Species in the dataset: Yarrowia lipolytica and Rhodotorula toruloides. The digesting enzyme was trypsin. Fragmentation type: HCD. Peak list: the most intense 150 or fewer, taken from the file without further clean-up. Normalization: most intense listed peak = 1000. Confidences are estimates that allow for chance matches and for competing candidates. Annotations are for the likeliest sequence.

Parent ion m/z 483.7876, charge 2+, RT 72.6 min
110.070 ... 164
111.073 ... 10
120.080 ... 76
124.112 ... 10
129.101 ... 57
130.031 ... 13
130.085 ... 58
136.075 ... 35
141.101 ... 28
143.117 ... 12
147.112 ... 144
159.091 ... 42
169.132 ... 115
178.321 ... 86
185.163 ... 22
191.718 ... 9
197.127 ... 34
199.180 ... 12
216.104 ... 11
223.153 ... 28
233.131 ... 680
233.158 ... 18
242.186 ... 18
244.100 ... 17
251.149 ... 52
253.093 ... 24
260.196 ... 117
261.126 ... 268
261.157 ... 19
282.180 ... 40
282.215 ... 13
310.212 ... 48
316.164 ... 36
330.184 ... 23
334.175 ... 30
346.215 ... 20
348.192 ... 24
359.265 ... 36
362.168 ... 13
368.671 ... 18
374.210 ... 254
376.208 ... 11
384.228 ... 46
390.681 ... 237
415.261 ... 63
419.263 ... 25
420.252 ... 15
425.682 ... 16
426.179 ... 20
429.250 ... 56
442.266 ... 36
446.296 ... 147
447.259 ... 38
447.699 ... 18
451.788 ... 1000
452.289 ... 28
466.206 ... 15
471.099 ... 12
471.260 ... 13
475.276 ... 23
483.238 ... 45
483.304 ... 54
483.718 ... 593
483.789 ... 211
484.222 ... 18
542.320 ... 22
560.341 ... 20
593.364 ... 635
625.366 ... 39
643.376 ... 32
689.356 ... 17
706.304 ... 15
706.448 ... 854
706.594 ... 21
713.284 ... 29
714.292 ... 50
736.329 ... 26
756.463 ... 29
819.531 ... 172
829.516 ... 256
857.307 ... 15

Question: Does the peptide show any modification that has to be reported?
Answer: Yes. To report: oxidation on M1.

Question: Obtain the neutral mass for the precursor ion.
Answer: In daltons, 965.561, from (m/z − 1.00728) × 2.

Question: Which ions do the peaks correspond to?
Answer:
451.788 p-CH4SO²⁺
706.448 y6
233.131 a2
593.364 y5
261.126 b2
374.210 b3
483.789 p²⁺
819.531 y7
446.296 y4
147.112 y1
260.196 y2
120.080 F immonium
130.085 y1-NH3
129.101 y1-H2O
310.212 b3-CH4SO
447.259 int IFSV
316.164 int FSV-H2O
359.265 y3
197.127 b2-CH4SO
643.376 b6-CH4SO
334.175 int FSV
756.463 b7-CH4SO
452.289 p-CH4SO²⁺ M+1
348.192 int IFS
475.276 p-NH3²⁺
346.215 a3
261.157 int IF
242.186 y2-H2O

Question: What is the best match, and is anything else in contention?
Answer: M(ox)LIFSVLK (near certain, 99%)

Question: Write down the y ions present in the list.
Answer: y1, y2, y3, y4, y5, y6 and y7.

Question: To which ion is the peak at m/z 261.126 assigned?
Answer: m/z 261.126 is due to b2, that is, the first 2 residues (ML), charge 1+.

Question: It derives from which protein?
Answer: LSM complex subunit LSm2 (RHTO0S_10e04830g, A0A061BDP3, Rhodotorula toruloides), residues 1 to 8; it is shared, with other genes numbering 1.